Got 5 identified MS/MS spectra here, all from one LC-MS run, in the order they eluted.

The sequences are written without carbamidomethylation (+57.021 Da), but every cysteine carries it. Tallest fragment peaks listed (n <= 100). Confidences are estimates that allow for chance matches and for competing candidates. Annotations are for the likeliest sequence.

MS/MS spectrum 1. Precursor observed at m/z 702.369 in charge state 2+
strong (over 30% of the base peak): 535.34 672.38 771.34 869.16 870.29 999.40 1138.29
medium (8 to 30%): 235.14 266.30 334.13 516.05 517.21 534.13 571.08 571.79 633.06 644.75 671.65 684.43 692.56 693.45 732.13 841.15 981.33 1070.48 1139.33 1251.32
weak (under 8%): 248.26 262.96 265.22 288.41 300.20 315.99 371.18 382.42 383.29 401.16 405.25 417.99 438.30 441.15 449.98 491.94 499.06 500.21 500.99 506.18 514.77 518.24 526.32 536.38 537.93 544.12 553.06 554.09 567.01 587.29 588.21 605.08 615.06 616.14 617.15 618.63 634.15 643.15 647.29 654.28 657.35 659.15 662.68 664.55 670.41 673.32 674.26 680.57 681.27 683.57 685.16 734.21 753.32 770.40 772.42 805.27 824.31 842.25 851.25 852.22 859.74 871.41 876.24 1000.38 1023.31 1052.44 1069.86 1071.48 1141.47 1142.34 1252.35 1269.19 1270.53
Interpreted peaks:
- 266.30: y(2)
- 438.30: y(4)
- 535.34: y(5)
- 672.38: y(6)
- 771.34: y(7)
- 999.40: y(9)
- 1070.48: y(10)
- 1141.47: y(11)
- 571.08: y(11)^2
- 644.75: y(12)^2
- 262.96: b(2)
- 334.13: b(3)
- 534.13: b(5)
- 633.06: b(6)
- 732.13: b(7)
- 869.16: b(8)
- 1023.31: b(10)
- 1138.29: b(11)
- 1251.32: b(12)
- 517.21: y(5)-H2O
- 654.28: y(6)-H2O
- 753.32: y(7)-H2O
- 981.33: y(9)-H2O
- 1052.44: y(10)-H2O
- 1270.53: y(12)-H2O
- 315.99: b(3)-H2O
- 516.05: b(5)-H2O
- 615.06: b(6)-H2O
- 851.25: b(8)-H2O
- 235.14: a(2)
- 506.18: a(5)
- 693.45: parent-H2O^2
- 536.38: y(5)+i
- 616.14: b(6)-H2O+i
- 634.15: b(6)+i
- 673.32: y(6)+i
- 772.42: y(7)+i
- 1000.38: y(9)+i
- 1071.48: y(10)+i
- 1139.33: b(11)+i
- 1142.34: y(11)+i
- 1252.35: b(12)+i
Proposed sequence: DFAAEVVHPGDLK[Label:13C(6)] 99%

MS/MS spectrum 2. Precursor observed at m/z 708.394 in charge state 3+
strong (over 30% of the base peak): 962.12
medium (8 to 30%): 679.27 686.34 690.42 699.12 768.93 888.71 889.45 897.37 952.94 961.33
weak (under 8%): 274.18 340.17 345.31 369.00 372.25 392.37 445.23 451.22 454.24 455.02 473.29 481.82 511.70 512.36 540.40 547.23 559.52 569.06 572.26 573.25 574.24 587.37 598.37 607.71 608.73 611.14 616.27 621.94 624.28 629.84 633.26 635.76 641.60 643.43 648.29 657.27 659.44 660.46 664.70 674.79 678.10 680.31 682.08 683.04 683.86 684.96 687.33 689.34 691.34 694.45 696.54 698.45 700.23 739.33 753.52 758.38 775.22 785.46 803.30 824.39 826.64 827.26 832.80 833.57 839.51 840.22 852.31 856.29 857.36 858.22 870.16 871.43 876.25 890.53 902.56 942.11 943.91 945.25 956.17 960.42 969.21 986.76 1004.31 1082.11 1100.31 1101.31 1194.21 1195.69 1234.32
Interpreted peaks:
- 679.27: y(6)
- 889.45: y(8)
- 512.36: y(9)^2
- 633.26: y(11)^2
- 683.86: y(12)^2
- 768.93: y(14)^2
- 897.37: y(16)^2
- 962.12: y(17)^2
- 587.37: b(5)
- 888.71: y(16)-H2O^2
- 952.94: y(17)-H2O^2
- 680.31: y(6)+i
- 890.53: y(8)+i
Proposed sequence: SIEEQLGTEIK[Label:13C(6)]PIPSNIDK[Label:13C(6)] 99%

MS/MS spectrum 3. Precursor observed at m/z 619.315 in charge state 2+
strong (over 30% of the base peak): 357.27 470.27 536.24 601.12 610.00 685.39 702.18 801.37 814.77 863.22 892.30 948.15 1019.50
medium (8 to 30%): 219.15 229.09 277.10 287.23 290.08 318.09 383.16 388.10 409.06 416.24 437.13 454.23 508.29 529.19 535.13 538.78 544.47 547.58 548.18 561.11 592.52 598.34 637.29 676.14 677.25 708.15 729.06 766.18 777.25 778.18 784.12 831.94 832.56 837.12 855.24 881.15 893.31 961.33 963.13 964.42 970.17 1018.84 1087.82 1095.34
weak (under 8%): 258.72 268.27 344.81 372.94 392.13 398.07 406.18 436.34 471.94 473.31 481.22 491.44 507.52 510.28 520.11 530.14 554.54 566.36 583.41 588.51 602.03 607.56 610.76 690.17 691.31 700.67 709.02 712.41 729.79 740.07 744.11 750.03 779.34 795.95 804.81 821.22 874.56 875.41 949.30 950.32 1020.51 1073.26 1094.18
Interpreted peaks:
- 383.16: y(3)
- 454.23: y(4)
- 601.12: y(5)
- 702.18: y(6)
- 801.37: y(7)
- 1019.50: y(9)
- 510.28: y(9)^2
- 219.15: b(2)
- 290.08: b(3)
- 437.13: b(4)
- 536.24: b(5)
- 637.29: b(6)
- 508.29: a(5)
- 610.00: parent-H2O^2
- 602.03: y(5)+i
- 1020.51: y(9)+i
Proposed sequence: AFAFVTFADDK[Label:13C(6)] 99%

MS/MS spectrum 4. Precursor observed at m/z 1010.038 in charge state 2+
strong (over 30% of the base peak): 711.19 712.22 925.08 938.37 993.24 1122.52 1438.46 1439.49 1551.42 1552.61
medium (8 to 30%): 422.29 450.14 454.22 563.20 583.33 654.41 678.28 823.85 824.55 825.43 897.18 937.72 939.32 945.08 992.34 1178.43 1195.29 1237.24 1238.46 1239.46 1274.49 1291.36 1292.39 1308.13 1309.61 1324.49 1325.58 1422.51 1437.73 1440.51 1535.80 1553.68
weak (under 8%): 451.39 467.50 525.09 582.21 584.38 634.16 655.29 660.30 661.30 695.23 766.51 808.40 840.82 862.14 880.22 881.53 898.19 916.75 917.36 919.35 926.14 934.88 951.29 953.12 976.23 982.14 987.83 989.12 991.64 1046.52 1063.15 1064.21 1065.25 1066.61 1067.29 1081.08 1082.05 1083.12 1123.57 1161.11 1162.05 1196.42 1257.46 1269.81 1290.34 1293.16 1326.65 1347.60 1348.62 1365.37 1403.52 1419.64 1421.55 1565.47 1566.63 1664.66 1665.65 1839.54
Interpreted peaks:
- 454.22: y(3)
- 583.33: y(4)
- 654.41: y(5)
- 711.19: y(6)
- 938.37: y(8)
- 1122.52: y(10)
- 1324.49: y(12)
- 1438.46: y(13)
- 1551.42: y(14)
- 1664.66: y(15)
- 925.08: y(17)^2
- 695.23: b(7)
- 897.18: b(9)
- 1195.29: b(12)
- 1421.55: y(13)-NH3
- 823.85: y(15)-H2O^2
- 450.14: b(5)-H2O
- 563.20: b(6)-H2O
- 678.28: b(7)-NH3
- 880.22: b(9)-NH3
- 1178.43: b(12)-NH3
- 1347.60: b(14)-H2O
- 1348.62: b(14)-NH3
- 1419.64: b(15)-NH3
- 992.34: b(10)-H2O or y(9)-NH3
- 584.38: y(4)+i
- 655.29: y(5)+i
- 712.22: y(6)+i
- 939.32: y(8)+i
- 1123.57: y(10)+i
- 1196.42: b(12)+i
- 1325.58: y(12)+i
- 1552.61: y(14)+i
- 1665.65: y(15)+i
Proposed sequence: IGPSILNSDLANLGAECLR[Label:13C(6)] 99%

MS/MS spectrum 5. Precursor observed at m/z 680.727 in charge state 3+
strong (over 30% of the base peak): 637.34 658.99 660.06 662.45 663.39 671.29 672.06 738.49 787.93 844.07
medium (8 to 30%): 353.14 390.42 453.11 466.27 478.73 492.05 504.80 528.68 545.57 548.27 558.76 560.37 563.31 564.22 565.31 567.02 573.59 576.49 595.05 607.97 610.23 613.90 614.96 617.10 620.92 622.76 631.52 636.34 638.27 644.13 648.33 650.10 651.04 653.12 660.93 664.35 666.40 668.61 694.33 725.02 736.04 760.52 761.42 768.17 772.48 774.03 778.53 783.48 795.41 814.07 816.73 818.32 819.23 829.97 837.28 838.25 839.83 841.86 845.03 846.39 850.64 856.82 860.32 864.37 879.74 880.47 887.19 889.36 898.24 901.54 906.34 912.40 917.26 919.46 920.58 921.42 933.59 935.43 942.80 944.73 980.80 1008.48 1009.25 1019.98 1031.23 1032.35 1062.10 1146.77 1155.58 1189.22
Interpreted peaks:
- 353.14: y(3)
- 466.27: y(4)
- 565.31: y(5)
- 694.33: y(6)
- 864.37: y(8)
- 1008.48: y(10)
- 504.80: y(10)^2
- 919.46: b(8)
- 738.49: b(14)^2
- 787.93: b(15)^2
- 560.37: b(10)^2 or b(5)-NH3
- 944.73: b(18)^2 or y(18)-H2O^2
- 920.58: b(8)+i
Proposed sequence: K[Label:13C(6)]LELSDNIISGGLEVLAEK[Label:13C(6)] 99%

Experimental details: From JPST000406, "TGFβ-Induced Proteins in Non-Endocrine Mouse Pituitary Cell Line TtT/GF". The sample analysed here came from Mus musculus. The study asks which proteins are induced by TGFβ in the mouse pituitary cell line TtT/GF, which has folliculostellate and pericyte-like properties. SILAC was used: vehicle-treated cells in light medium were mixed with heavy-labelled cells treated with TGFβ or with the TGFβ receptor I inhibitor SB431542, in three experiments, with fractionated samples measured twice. Sample details: strain: TtT/GF; material: cultured cells; silac mix: vehicle (light) and TGFβ (heavy); fraction: fraction 3. Proteins were subjected to digestion with trypsin. Instrument: LTQ Orbitrap. Fragment m/z values are accurate only to about 0.5.